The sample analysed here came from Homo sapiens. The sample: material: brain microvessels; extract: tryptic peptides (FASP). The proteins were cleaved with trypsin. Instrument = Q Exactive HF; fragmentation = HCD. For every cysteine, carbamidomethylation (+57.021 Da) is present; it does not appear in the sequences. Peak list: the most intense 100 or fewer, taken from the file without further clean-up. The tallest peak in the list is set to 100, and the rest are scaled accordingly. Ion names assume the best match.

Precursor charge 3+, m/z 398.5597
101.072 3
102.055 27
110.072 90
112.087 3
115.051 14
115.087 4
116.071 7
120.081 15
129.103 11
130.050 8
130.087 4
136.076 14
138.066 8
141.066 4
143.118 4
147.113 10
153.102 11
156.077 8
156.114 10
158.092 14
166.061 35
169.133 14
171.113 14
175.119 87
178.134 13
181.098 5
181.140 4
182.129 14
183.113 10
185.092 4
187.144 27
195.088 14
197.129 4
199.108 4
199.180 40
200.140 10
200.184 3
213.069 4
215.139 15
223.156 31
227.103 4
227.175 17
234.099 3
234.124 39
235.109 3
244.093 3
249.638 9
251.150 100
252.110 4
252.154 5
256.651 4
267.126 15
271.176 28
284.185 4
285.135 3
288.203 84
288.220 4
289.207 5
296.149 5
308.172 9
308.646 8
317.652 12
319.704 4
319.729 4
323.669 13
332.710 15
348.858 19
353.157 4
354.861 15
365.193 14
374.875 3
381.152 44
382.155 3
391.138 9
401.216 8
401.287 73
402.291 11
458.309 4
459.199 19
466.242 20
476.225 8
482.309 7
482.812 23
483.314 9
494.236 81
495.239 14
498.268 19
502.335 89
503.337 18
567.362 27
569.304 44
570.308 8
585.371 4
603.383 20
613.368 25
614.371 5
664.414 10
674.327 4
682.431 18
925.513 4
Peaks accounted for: y1 at 175.12, y2 at 288.20, y3 at 401.29, y4 at 502.34, y5 at 603.38, b2 at 251.15, b3 at 308.17, b4 at 365.19, b5 at 494.24, b6²⁺ at 296.15, y1-NH3 at 158.09, y2-NH3 at 271.18, y5-H2O at 585.37, y6-H2O at 682.43, y9-H2O at 925.51, b5-H2O at 476.23, b7-H2O at 674.33, a2 at 223.16, a5 at 466.24, internal GG at 115.05, internal PT-CO at 171.11, internal PT-H2O at 181.10, internal TI-CO at 187.14, internal HG at 195.09, internal TI-H2O at 197.13, internal PT at 199.11, internal II-CO at 199.18, internal TI at 215.14, internal EP at 227.10, internal II at 227.18, internal GGE at 244.09, internal HGG at 252.11, internal HGGE at 381.15, Imm-E at 102.06, Imm-H at 110.07, Imm-R-NH3 at 112.09, internal II-CO isotope at 200.18, b2 isotope at 252.15, y2 isotope at 289.21, internal HGGE isotope at 382.16, y3 isotope at 402.29, b5 isotope at 495.24, y4 isotope at 503.34
Candidates:
1. LHGGEPTTIIR: 0.99
PTMs: none | Formula: C52H88N16O16 | Mass error: +0.7 ppm | Intensity explained: 63% | Protein match: Nidogen-1 (NID1, P14543) | Taxon: Homo sapiens | Cleavage: one end was not made by the enzyme | Order not shown by the fragments: L1-H2